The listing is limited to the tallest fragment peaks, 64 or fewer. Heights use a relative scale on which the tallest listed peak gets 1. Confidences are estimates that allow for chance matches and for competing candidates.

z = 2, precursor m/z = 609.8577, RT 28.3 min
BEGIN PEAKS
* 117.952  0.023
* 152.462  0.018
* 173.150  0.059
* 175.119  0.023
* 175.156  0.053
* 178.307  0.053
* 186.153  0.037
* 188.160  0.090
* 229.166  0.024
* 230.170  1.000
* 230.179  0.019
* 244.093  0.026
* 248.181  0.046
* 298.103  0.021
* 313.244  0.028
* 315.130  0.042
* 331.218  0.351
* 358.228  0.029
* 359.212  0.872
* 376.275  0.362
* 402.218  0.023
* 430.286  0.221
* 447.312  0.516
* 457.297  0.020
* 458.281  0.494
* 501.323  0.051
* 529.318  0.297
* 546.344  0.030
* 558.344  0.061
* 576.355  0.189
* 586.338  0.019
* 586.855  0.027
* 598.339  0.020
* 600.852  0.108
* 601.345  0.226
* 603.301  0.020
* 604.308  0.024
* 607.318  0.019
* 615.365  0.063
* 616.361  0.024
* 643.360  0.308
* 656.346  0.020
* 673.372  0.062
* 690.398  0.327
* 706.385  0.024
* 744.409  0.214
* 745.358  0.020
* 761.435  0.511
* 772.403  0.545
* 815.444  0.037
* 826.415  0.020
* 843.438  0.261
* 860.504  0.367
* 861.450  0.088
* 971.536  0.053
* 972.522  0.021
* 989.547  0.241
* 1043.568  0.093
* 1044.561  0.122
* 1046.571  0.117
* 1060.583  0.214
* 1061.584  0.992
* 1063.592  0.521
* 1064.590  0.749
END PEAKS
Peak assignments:
| m/z | ion |
|---|---|
| 376.275 | y(1) +K(+229.16) |
| 447.312 | y(2) +A |
| 576.355 | y(3) +E |
| 690.398 | y(4) +N |
| 761.435 | y(5) +A |
| 860.504 | y(6) +V |
| 359.212 | b(1) +(+229.16)-E |
| 458.281 | b(2) +V |
| 529.318 | b(3) +A |
| 643.360 | b(4) +N |
| 772.403 | b(5) +E |
| 843.438 | b(6) +A |
| 558.344 | y(3)-H2O |
| 673.372 | y(4)-NH3 |
| 744.409 | y(5)-NH3 |
| 826.415 | b(6)-NH3 |
| 331.218 | a(1) |
| 430.286 | a(2) |
| 501.323 | a(3) |
| 615.365 | a(4) |
| 815.444 | a(6) |
| 600.852 | precursor-H2O 2+ |
| 601.345 | precursor-NH3 2+ |
| 244.093 | int. NE |
| 315.130 | int. ANE |
| 230.170 | cleaved tag |
Top hit: (+229.16)-EVANEAK(+229.16)
ID confidence: confident
Modified residues: a TMT 6/10/11-plex tag on the N-terminus and a TMT 6/10/11-plex tag on K7
Elemental formula: C47[13C]8H93N11[15N]2O17
Mass error: -1.1 ppm
Share of listed intensity explained: 65%
Bond coverage: 6 of 6
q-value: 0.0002
Residues the ladder does not order: none

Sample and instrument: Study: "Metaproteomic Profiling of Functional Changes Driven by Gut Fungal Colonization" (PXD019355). The sample derives from Mus musculus. Sample details: material: jejunal tissue. Proteins were cut into peptides with trypsin. MS instrument: Orbitrap Fusion Lumos | fragmentation: HCD.